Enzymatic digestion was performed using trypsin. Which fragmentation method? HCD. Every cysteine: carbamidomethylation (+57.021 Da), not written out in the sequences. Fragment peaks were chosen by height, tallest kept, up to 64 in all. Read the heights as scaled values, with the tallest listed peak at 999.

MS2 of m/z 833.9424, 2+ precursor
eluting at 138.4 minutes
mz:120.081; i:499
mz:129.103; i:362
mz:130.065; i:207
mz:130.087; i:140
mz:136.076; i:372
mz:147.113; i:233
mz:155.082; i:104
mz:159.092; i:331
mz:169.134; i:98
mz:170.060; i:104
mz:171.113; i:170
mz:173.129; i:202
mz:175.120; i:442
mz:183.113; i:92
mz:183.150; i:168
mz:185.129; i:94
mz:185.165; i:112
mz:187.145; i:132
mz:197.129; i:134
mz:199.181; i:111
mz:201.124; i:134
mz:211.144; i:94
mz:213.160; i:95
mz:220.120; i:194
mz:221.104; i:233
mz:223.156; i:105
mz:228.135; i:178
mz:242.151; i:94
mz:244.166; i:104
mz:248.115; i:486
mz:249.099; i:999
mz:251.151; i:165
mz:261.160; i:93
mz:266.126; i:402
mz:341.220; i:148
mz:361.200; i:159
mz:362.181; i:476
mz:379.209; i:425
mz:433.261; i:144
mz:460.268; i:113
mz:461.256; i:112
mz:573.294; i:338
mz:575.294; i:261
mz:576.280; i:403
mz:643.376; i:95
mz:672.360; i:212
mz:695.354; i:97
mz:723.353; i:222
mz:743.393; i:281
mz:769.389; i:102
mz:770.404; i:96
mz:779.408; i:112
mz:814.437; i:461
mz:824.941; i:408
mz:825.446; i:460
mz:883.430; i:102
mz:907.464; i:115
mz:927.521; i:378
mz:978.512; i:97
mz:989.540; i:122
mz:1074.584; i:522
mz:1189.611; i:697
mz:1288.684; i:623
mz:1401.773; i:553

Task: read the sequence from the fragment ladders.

Given a precursor m/z of 833.9424 and a charge of 2+, the neutral mass equals 1665.870 Da.

y ladder, read from the C-terminal end, beginning with water plus a proton (19.018):
y1 175.120: +156.102 = R
y? 573.294: +398.174 = a gap that this step does not resolve
y? 672.360: +99.066 = V
y? 743.393: +71.033 = A
y? 814.437: +71.044 = A
y? 927.521: +113.084 = L/I
y? 1074.584: +147.063 = F
y? 1189.611: +115.027 = D
y? 1288.684: +99.073 = V
y? 1401.773: +113.089 = L/I
Subtracting the last y ion from MH+: 265.10 = possibly H + Q (order not shown)

b series (read from the N-terminus; start 1.007, a proton):
b2 266.126: +265.119 = possibly H + Q (order not shown)
b3 379.209: +113.083 = L/I

From these steps alone: <gap 265.119>LVDFLAAV<gap 398.174>R. L is written for L/I.

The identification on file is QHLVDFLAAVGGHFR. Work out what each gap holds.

The gap of 265.119 is QH, calculated 265.117.
The gap of 398.174 is GGHF, calculated 398.170.
Whole peptide: calculated 1665.874 Da, measured 1665.870.

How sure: very strong, 99%
Ion assignments:
  120.081 Imm-F
  171.113 internal AV
  175.120 y1
  185.129 internal LA
  185.165 internal LV-CO
  213.160 internal LV
  223.156 internal HL-CO
  228.135 internal AVG
  242.151 internal AAV
  248.115 b2-H2O
  249.099 b2-NH3
  251.151 internal HL
  261.160 internal FL
  266.126 b2
  361.200 b3-H2O
  362.181 b3-NH3
  379.209 b3
  460.268 b4-H2O
  461.256 b4-NH3
  573.294 y5
  575.294 b5-H2O
  576.280 b5-NH3
  672.360 y6
  723.353 b6-NH3
  743.393 y7
  814.437 y8
  824.941 parent-H2O 2+
  825.446 parent-NH3 2+
  907.464 b8-NH3
  927.521 y9
  978.512 b9-NH3
  1074.584 y10
  1189.611 y11
  1288.684 y12
  1401.773 y13